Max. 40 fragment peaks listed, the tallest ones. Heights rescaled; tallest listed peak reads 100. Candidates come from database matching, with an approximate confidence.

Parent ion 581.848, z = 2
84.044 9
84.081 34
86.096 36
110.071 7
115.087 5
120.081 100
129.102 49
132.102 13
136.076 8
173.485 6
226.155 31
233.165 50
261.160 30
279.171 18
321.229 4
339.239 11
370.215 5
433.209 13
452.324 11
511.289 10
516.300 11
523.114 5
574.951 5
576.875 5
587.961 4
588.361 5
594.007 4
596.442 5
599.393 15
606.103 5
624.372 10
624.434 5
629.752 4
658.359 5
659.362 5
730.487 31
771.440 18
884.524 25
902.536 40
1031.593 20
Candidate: FLGDPKILFL, probability 0.99
Elemental formula: C59H91N11O13
Calculated monoisotopic mass: 1161.6798 Da
Cleavages seen: 6 of 9
Taxon: Homo sapiens
Neutral mass: 1161.681 Da
Fragment ions: imm. K-NH3 (84.081); imm. L/I (86.096); imm. F (120.081); y1 (132.102); internal PK (226.155); a2 (233.165); b2 (261.160); y2 (279.171); internal PKI (339.239); b4 (433.209); internal PKIL (452.324); b9²⁺ (516.300); internal PKILF (599.393); b6 (658.359); y6 (730.487); b7 (771.440); b8 (884.524); y8 (902.536); b9 (1031.593)

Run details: Sampled organism(s): Homo sapiens. Sample conditions: run type: fraction series; strain: SK-N-MC expressing HLA-A*02:01; material: cells; health: Ewing sarcoma; treatment: interferon gamma; dose: 100 IU/mL; time: 24 h; extract: HLA class I peptides (bb7.2 immunoprecipitation); fraction: 7. Digestion enzyme: none used. The peptide ions were fragmented by HCD; the mass spectrometer was Orbitrap Fusion.